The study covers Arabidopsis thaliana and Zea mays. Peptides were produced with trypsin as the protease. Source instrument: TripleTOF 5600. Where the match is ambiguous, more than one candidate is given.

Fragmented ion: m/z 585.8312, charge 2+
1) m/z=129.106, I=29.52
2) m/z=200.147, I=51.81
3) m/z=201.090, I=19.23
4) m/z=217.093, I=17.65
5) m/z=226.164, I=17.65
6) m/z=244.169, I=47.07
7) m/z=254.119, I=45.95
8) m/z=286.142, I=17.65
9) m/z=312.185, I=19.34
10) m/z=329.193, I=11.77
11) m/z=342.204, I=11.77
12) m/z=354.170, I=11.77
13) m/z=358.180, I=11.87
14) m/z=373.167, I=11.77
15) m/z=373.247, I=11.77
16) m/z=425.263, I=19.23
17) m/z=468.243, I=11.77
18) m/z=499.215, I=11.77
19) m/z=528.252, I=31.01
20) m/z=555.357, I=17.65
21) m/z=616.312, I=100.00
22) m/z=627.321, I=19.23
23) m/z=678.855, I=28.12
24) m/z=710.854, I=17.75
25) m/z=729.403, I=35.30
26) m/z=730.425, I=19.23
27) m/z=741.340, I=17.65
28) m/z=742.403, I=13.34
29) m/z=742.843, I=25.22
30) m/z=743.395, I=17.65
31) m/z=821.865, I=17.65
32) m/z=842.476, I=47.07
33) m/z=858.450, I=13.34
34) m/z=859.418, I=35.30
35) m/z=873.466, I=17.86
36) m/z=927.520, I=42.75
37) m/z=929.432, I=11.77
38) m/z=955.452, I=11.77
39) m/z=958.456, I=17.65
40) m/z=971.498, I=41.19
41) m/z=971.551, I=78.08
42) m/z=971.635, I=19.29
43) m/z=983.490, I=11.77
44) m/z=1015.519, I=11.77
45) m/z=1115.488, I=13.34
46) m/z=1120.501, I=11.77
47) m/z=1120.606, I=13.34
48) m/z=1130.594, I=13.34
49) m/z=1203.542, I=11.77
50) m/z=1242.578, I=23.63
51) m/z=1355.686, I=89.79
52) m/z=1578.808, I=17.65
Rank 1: AKELLGWEPK
Estimated probability: 0.99
Not ruled out: none close
Modifications: none
Theoretical neutral mass: 1169.6445 Da
Backbone bonds with an ion: 5 of 9
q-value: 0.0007
Measured neutral mass: 1169.648 Da
Explained peaks: 129.106 (y1-18) | 200.147 (b2) | 244.169 (y2) | 329.193 (b3) | 555.357 (b5) | 616.312 (y5) | 729.403 (y6) | 842.476 (y7) | 927.520 (b8) | 971.498 (y8)